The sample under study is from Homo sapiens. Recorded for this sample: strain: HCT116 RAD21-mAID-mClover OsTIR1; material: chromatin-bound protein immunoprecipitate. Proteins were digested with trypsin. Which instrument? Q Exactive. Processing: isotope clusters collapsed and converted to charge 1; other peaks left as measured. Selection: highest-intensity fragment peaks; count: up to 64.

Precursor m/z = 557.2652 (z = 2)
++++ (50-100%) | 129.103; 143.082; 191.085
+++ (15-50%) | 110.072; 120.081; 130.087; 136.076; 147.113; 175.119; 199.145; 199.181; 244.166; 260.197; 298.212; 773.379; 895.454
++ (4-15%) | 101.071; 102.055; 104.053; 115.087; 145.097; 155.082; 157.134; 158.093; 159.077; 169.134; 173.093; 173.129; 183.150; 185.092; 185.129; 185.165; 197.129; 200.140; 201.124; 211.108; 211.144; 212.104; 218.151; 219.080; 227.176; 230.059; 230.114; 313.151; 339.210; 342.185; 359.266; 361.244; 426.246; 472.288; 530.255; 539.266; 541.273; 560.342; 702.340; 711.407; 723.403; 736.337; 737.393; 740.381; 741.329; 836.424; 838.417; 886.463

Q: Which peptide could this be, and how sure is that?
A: SMGDYAQTLK (0.99)

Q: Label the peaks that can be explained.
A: 129.103 = y1-H2O | 191.085 = a2 | 147.113 = y1 | 136.076 = Imm-Y | 895.454 = y8 | 130.087 = y1-NH3 | 260.197 = y2 | 104.053 = Imm-M | 219.080 = b2 | 361.244 = y3 | 723.403 = y6 | 101.071 = Imm-Q | 560.342 = y5

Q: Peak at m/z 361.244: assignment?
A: Identity of m/z 361.244: y3 - the last 3 residues (TLK), charge 1+.

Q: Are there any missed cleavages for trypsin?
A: No, none.

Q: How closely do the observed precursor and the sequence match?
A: Error in ppm: -1.2 (calculated m/z 557.2659).